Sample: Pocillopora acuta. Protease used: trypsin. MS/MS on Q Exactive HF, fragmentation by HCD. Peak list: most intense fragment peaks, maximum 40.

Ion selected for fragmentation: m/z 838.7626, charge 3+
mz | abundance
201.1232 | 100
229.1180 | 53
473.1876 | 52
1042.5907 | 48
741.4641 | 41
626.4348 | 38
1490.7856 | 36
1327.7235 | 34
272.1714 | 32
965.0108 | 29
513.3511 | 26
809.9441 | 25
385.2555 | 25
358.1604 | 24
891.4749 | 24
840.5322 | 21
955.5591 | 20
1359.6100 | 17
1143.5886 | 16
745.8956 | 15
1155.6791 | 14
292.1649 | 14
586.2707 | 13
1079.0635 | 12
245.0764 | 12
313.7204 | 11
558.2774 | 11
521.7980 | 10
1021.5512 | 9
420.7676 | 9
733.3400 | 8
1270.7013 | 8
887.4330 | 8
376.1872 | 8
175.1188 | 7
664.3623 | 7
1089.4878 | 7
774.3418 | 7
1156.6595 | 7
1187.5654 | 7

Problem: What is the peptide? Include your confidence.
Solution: DLEDIFYKYGDISDVDLKIPR - 0.99

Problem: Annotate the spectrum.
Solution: a2 at 201.1232; b2 at 229.1180; b4 at 473.1876; y9 at 1042.5907; y6 at 741.4641; y5 at 626.4348; y13 at 1490.7856; y12 at 1327.7235; y2 at 272.1714; y16++ at 965.0108; y4 at 513.3511; y14++ at 809.9441; y3 at 385.2555; b3 at 358.1604; y15++ at 891.4749; y7 at 840.5322; y8 at 955.5591; b11 at 1359.6100; y19++ at 1143.5886; y13++ at 745.8956; y10 at 1155.6791; int YK at 292.1649; b5 at 586.2707; y18++ at 1079.0635; int ED at 245.0764; y5++ at 313.7204; a5 at 558.2774; y9++ at 521.7980; y17++ at 1021.5512; y7++ at 420.7676; b6 at 733.3400; y11 at 1270.7013; int DIF at 376.1872; y1 at 175.1188; y12++ at 664.3623; b9 at 1187.5654